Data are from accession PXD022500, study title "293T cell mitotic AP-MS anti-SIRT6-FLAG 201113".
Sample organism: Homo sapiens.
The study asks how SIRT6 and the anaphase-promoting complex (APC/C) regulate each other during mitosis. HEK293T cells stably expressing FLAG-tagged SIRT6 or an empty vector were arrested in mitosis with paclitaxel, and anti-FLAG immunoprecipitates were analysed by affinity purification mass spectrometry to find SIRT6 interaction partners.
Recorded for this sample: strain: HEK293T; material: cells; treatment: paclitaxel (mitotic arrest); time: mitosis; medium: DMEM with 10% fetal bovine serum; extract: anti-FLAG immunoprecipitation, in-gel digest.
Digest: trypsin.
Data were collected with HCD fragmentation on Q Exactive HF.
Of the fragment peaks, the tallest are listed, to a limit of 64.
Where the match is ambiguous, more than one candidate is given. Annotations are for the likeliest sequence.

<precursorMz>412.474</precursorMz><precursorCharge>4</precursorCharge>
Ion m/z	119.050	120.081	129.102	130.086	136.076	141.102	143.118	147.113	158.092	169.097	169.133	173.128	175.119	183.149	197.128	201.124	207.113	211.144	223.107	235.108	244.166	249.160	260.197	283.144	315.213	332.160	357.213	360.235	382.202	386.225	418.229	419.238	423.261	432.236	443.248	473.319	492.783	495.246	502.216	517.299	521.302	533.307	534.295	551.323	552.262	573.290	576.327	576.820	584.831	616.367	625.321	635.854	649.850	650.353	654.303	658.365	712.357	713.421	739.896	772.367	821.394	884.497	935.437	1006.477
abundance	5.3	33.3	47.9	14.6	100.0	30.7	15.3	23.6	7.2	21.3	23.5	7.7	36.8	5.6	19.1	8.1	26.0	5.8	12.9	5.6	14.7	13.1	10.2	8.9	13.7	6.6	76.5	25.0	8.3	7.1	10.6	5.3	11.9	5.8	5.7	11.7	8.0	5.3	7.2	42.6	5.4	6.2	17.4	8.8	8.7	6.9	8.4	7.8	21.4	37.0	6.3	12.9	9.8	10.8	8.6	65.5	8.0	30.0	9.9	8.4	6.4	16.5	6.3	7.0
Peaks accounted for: 175.119 (y1 +R); 360.235 (y2 +K(cam)); 473.319 (y3 +L); 884.497 (y7); 584.831 (y9²⁺ +QR); 658.365 (y10²⁺ +F); 739.896 (y11²⁺ +Y); 169.097 (b2 +PA); 332.160 (b3 +Y); 382.202 (b6²⁺ +FQR); 495.246 (b8²⁺ +PE); 552.262 (b9²⁺ +N); 158.092 (y1-NH3); 649.850 (y10-NH3²⁺); 141.102 (a2); 432.236 (int. FQR); 120.081 (imm(F)); 136.076 (imm(Y)); 650.353 (y10-NH3²⁺ iso1)
Sequences that fit:
- PAYFQRPENALK(cam)R, 90%
Elemental formula: C74H115N23O20; Calculated monoisotopic mass: 1645.8689 Da; Intensity explained: 40%; Protein: Eukaryotic translation initiation factor 3 subunit A (EIF3A, Q14152); Residues: 2-14; Taxon: Homo sapiens; Stretches of unproven order: P1-A2, Q5-R6, P7-E8